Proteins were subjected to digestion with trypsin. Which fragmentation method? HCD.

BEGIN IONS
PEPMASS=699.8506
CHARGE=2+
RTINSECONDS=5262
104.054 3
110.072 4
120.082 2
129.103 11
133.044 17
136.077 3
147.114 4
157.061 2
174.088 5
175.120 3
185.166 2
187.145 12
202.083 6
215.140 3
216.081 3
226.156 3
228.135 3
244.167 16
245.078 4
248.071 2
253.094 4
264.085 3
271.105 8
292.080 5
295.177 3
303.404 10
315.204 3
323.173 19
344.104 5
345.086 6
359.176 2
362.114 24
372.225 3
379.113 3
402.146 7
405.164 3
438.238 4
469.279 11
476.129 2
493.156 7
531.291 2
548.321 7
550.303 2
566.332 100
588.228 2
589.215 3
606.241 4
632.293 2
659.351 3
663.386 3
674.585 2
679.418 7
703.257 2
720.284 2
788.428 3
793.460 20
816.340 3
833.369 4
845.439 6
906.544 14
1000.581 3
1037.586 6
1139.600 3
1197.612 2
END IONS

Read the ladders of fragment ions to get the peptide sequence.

Precursor: m/z 699.8506; charge: 2+; neutral mass: 1397.687 Da.

y fragments, read from the C-terminus, starting with one water and one proton (19.018):
y1 147.114: +128.096 = K
y2 244.167: +97.053 = P
y3 315.204: +71.037 = A
y4 372.225: +57.021 = G
y5 469.279: +97.054 = P
y6 566.332: +97.053 = P
y7 679.418: +113.086 = L/I
y8 793.460: +114.042 = N
y9 906.544: +113.084 = L/I
y10 1037.586: +131.042 = M
y11 1197.612: +160.026 = C(+57.02)
Delta (MH+ - last y): 201.08 = a gap (could be N + S, in either order)

The b ladder begins at 1.007 (a proton) and is read from the N-terminus:
b2 202.083: +201.076 = a gap (could be N + S, in either order)
b3 362.114: +160.031 = C(+57.02)
b4 493.156: +131.042 = M
b5 606.241: +113.085 = L/I
b6 720.284: +114.043 = N
b7 833.369: +113.085 = L/I

That gives <gap 201.076>C(cam)MLNLPPGAPK; these steps do not settle the rest. Leu and Ile weigh the same, so both are written L.

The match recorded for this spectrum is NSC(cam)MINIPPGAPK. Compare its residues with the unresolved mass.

NS weighs 201.075, for the gap of 201.076.
Calculated mass 1397.680 Da; observed 1397.687 Da.

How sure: 99%
Ion assignments: [(147.114, "y1"), (244.167, "y2"), (315.204, "y3"), (372.225, "y4"), (469.279, "y5"), (566.332, "y6"), (679.418, "y7"), (793.460, "y8"), (906.544, "y9"), (1037.586, "y10"), (1197.612, "y11"), (202.083, "b2"), (362.114, "b3"), (493.156, "b4"), (606.241, "b5"), (720.284, "b6"), (833.369, "b7"), (129.103, "y1-H2O"), (226.156, "y2-H2O"), (344.104, "b3-H2O"), (345.086, "b3-NH3"), (476.129, "b4-NH3"), (588.228, "b5-H2O"), (589.215, "b5-NH3"), (703.257, "b6-NH3"), (816.340, "b7-NH3"), (174.088, "a2"), (228.135, "internal IN"), (248.071, "internal SC(cam)"), (264.085, "internal C(cam)M-CO"), (292.080, "internal C(cam)M"), (323.173, "internal PPGA"), (359.176, "internal MIN"), (379.113, "internal SC(cam)M"), (405.164, "internal C(cam)MI"), (104.054, "imm M"), (133.044, "imm C(cam)")]